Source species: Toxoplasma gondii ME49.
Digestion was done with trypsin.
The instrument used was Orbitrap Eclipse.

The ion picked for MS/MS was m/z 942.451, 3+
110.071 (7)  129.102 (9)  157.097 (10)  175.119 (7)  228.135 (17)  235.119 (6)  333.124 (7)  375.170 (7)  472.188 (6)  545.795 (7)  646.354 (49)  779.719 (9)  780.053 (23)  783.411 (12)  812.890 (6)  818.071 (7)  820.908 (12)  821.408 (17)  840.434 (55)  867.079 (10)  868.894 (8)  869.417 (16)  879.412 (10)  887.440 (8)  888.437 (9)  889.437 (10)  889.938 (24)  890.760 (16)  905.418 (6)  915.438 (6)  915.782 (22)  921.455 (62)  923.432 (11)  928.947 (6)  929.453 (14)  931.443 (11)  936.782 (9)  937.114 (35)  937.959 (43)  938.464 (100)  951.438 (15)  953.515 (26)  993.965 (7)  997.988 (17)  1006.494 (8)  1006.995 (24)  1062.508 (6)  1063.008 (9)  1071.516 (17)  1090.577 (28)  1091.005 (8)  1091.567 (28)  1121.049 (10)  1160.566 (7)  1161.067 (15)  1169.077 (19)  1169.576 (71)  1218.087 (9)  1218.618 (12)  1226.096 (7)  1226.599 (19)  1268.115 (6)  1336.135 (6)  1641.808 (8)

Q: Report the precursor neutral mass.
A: 2824.331 Da, which is the difference m/z − 1.00728 multiplied by 3.

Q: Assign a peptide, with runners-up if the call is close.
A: GVAM(ox)NPVEHPHGGGNHQHIGHPSTVSR, probability 0.99

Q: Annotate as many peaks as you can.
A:
- y1, 175.119
- y6, 646.354
- y7, 783.411
- y8, 840.434
- y9, 953.515
- y10, 1090.577
- y10^2, 545.795
- y16^2, 820.908
- y17^2, 889.437
- y18^2, 937.959
- y19^2, 1006.494
- y22^2, 1169.077
- y23^2, 1226.096
- b2, 157.097
- b3, 228.135
- b4, 375.170
- b9, 951.438
- y18-H2O^2, 928.947
- y18-NH3^2, 929.453
- y19-NH3^2, 997.988
- y20-NH3^2, 1062.508
- y22-NH3^2, 1160.566
- b5-NH3, 472.188
- b9-CH4SO, 887.440
- a2, 129.102
- p-NH3^3, 936.782
- internal AM(ox)N, 333.124
- immonium H, 110.071
- y16^2 isotope, 821.408
- b9-CH4SO isotope, 888.437
- y20-NH3^2 isotope, 1063.008
- y22-NH3^2 isotope, 1161.067
- y23^2 isotope, 1226.599